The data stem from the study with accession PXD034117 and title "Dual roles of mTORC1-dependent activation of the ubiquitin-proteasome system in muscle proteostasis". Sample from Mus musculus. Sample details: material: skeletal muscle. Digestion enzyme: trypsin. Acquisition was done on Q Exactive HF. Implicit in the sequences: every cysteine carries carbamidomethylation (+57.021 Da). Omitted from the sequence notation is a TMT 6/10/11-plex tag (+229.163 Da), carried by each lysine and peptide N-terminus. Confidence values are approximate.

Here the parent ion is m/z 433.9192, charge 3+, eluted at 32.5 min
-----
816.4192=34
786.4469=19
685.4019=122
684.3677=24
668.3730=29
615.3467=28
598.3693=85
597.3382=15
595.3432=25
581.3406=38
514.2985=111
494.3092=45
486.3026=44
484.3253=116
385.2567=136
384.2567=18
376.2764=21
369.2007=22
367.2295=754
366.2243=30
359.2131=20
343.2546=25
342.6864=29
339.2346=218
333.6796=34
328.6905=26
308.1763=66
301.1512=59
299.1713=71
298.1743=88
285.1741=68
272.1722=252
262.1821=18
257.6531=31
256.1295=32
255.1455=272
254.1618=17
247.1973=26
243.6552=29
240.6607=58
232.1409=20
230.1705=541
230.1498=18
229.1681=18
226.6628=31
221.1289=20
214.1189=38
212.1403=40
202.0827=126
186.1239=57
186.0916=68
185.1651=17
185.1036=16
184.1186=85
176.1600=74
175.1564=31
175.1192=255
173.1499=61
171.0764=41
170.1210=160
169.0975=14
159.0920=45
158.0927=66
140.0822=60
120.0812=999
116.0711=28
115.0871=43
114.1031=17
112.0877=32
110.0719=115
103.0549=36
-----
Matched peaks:
110.0719 → imm(H)
112.0877 → imm(R-NH3)
120.0812 → imm(F)
158.0927 → y1-NH3
175.1192 → y1
184.1186 → b1^2+
186.1239 → int NV-CO
202.0827 → int SN
214.1189 → int NV
230.1705 → cleaved tag
254.1618 → y2-H2O
255.1455 → y2-NH3
257.6531 → b2^2+
272.1722 → y2
299.1713 → b3-H2O^2+
301.1512 → int SNV
308.1763 → b3^2+
339.2346 → a1
342.6864 → b4-H2O^2+
367.2295 → b1
385.2567 → y3
484.3253 → y4
486.3026 → a2
514.2985 → b2
581.3406 → y5-NH3
597.3382 → b3-H2O
598.3693 → y5
615.3467 → b3
668.3730 → y6-NH3
684.3677 → b4-H2O
685.4019 → y6
786.4469 → y7
816.4192 → b5
Peptide call: HFTSNVLPR 99%
Modifications: only the fixed ones | Elemental formula: C56[13C]4H95N16[15N]O15 | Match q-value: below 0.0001 | Precursor neutral mass: 1298.736 Da